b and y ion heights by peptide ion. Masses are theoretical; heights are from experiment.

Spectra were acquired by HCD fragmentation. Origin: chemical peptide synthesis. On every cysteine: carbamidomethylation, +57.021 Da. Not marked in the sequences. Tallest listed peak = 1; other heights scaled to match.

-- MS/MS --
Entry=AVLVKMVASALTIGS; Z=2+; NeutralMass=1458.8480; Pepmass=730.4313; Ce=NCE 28
mz, relative abundance, annotation
592.8572, 1.00, b12++
970.5754, 0.69, b10
171.1128, 0.43, b2
1184.7072, 0.43, b12
542.3334, 0.40, b11++
741.4691, 0.40, b7
1083.6594, 0.40, b11
812.5063, 0.38, b8
284.1969, 0.36, b3
276.1554, 0.34, y3
485.7914, 0.33, b10++
377.2031, 0.22, y4
383.2653, 0.22, b4
899.5383, 0.19, b9
642.4008, 0.16, b6
450.2728, 0.09, b9++
490.2871, 0.09, y5
677.9100, 0.09, b14++
163.0713, 0.07, y2
511.3603, 0.05, b5
648.3563, 0.05, y7
719.3934, 0.05, y8
1077.5973, 0.05, y11
106.0499, 0.03, y1
561.3243, 0.03, y6
649.3992, 0.03, b13++

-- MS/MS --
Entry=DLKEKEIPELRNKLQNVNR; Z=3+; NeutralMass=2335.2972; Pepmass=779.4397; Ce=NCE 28
mz, relative abundance, annotation
990.5529, 1.00, y16++
627.8731, 0.88, y10++
926.0316, 0.88, y15++
740.9208, 0.75, y12++
861.9841, 0.75, y14++
797.4628, 0.50, y13++
486.2558, 0.38, b4
856.4775, 0.12, b7

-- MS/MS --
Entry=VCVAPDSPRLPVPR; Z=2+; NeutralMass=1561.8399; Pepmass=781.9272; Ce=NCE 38
mz, relative abundance, annotation
461.2851, 1.00, y8++
260.1064, 0.85, b2
359.1747, 0.32, b3
175.1190, 0.24, y1
272.1717, 0.19, y2
468.2929, 0.19, y4
567.3250, 0.12, y10++
581.3770, 0.11, y5
732.3930, 0.11, y13++
921.5629, 0.10, y8
430.2119, 0.09, b4
417.7690, 0.08, y7++
602.8435, 0.08, y11++
1133.6426, 0.07, y10
1291.6827, 0.07, b12
652.3777, 0.04, y12++
982.4775, 0.03, b9
1192.6143, 0.02, b11
1204.6797, 0.02, y11
1388.7355, 0.02, b13
1036.5898, 0.01, y9

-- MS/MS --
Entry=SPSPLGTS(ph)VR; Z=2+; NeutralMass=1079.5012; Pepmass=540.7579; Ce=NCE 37
mz, relative abundance, annotation
185.0921, 1.00, b2
274.1874, 0.36, y2
175.1190, 0.34, y1
272.1241, 0.30, b3
599.2549, 0.21, y5
809.3917, 0.21, y7
405.1995, 0.19, y7++
896.4237, 0.06, y8
369.1768, 0.04, b4
441.1857, 0.02, y3